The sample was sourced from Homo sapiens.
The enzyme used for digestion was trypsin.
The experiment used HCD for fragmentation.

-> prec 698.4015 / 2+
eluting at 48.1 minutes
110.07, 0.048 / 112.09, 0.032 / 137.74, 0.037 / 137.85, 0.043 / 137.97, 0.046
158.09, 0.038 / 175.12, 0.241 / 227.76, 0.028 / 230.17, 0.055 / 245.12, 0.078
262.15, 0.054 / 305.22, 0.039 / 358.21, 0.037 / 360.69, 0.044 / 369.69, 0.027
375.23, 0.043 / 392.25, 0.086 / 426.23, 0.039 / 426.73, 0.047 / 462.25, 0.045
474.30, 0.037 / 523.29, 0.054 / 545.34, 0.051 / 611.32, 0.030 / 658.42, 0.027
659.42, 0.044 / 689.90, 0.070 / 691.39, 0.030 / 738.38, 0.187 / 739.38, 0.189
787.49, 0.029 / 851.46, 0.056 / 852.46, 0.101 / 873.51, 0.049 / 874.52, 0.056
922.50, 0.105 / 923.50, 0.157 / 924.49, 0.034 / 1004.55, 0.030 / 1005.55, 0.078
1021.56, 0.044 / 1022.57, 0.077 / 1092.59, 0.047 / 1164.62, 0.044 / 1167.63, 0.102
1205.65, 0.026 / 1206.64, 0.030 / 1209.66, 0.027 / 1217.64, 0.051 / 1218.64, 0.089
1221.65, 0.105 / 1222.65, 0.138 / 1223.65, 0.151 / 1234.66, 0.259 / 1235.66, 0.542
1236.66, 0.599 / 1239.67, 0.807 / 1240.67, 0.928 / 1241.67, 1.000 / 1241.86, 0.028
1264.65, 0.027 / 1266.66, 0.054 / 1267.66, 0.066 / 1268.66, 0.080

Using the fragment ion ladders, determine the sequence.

The precursor has m/z 698.4015 and charge 2+, which gives a neutral mass of 1394.788 Da.

The y ions, taken from the C-terminus, build up from water plus a proton (19.018):
y1 175.12: +156.10 = R
y2 262.15: +87.03 = S
y3 375.23: +113.08 = L/I
y4 474.30: +99.07 = V
y5 545.34: +71.04 = A
y6 658.42: +113.08 = L/I
y8 873.51: +215.09 = a gap that could be N + T, or Q + S
y9 1004.55: +131.04 = M
From: last y ion; to: whole peptide (MH+); difference: 391.25 = S with the terminal +304.21

b series, read from the N-terminus, starting from a proton (1.007):
b1 392.25: +391.24 = S with the terminal +304.21
b2 523.29: +131.04 = M
b4 738.38: +215.09 = a gap that could be N + T, or Q + S
b5 851.46: +113.08 = L/I
b6 922.50: +71.04 = A
b7 1021.56: +99.06 = V
Whole peptide (MH+, less water) minus the last b ion: 356.23 = a gap that this step does not resolve

What the steps support is [+304.2071]-SM[gap 215.09]LAVLSR; they leave the rest open. L is written for L/I.

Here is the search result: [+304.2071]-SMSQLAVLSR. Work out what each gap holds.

215.09 = SQ (calculated 215.091)
Its calculated mass is 1394.788 Da, and the precursor gives 1394.788.

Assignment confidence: 99%
Annotated peaks: imm. R-NH3 at 112.09; y(1)-NH3+ at 158.09; y(1)+ at 175.12; y(2)-NH3+ at 245.12; y(2)+ at 262.15; cleaved tag at 305.22; y(3)-NH3+ at 358.21; y(3)+ at 375.23; b(1)+ at 392.25; y(4)+ at 474.30; b(2)+ at 523.29; y(5)+ at 545.34; y(6)+ at 658.42; b(4)+ at 738.38; b(5)+ at 851.46; y(8)+ at 873.51; b(6)+ at 922.50; y(9)+ at 1004.55; b(7)+ at 1021.56